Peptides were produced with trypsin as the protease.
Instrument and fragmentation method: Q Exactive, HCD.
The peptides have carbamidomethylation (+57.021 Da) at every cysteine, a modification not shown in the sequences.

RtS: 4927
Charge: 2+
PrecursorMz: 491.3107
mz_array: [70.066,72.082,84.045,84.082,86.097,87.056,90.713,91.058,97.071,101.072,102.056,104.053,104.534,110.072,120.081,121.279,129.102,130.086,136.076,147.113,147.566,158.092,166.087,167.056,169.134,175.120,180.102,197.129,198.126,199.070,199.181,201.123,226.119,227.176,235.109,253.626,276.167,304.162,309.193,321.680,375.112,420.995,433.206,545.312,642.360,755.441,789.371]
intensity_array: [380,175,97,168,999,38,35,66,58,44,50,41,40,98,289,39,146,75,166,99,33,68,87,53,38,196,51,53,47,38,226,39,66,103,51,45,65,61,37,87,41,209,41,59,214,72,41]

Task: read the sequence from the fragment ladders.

Precursor at m/z 491.3107 and 2+, hence neutral mass 980.607 Da.

With water plus a proton (19.018) as the starting point, the y ladder from the C-terminus reads:
y1 175.120: +156.102 = R
y2 304.162: +129.042 = E
y4 545.312: +241.150 = maybe L/I + Q; order not shown
y5 642.360: +97.048 = P
y6 755.441: +113.081 = L/I
Difference between MH+ and the last y ion: 226.17 = tentatively L/I + L/I

From these steps alone: {226.17}LP{241.150}ER. Any L could be I.

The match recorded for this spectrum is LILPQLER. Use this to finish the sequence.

The gap of 226.17 is LI, calculated 226.168.
The gap of 241.150 is QL, calculated 241.143.
Total: 980.602 Da calculated, 980.607 Da from the precursor.

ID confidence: confident
Explained peaks: [(175.120, "y1"), (304.162, "y2"), (545.312, "y4"), (642.360, "y5"), (321.680, "y5++"), (755.441, "y6"), (227.176, "b2"), (158.092, "y1-NH3"), (199.181, "a2"), (226.119, "int(PQ)"), (70.066, "immonium P"), (84.045, "immonium E-H2O"), (86.097, "immonium L/I"), (101.072, "immonium Q"), (102.056, "immonium E")]